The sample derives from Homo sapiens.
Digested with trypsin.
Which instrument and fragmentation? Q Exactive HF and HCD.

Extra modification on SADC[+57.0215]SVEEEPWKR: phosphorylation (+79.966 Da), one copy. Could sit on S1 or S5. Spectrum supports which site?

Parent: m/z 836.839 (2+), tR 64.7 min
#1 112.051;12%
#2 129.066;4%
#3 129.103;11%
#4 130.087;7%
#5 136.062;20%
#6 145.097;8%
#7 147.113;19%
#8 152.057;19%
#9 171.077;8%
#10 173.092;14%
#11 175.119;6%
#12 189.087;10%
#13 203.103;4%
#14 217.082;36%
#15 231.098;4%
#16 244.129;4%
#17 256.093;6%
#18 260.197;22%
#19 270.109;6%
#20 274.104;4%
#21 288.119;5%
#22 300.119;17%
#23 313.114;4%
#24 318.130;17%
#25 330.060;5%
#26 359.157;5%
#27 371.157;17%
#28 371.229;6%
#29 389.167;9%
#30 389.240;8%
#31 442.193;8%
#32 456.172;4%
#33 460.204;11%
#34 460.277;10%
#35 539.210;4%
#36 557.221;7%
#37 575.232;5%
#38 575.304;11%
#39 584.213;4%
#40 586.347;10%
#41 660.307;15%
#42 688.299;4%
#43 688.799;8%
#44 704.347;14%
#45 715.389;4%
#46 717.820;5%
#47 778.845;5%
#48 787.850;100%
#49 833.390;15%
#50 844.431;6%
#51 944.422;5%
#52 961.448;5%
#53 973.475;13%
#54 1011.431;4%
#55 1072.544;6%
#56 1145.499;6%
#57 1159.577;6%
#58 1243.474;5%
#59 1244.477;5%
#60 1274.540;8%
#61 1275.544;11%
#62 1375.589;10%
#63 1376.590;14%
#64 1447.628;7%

A modification at S1 accounts for y(10)^2+ at 660.307, y(11)^2+ at 717.820 and y(9) at 1159.577, whereas one at S5 does not. The modified residue is S1: S[+79.9663]ADC[+57.0215]SVEEEPWKR.

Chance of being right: 0.99
Labelled peaks:
* 787.850 = parent-H3PO4^2+
* 660.307 = y(10)^2+
* 973.475 = y(7)
* 586.347 = y(4)
* 175.119 = y(1)
* 256.093 = b(3)-H3PO4
* 1159.577 = y(9)
* 1072.544 = y(8)
* 844.431 = y(6)
* 717.820 = y(11)^2+
* 715.389 = y(5)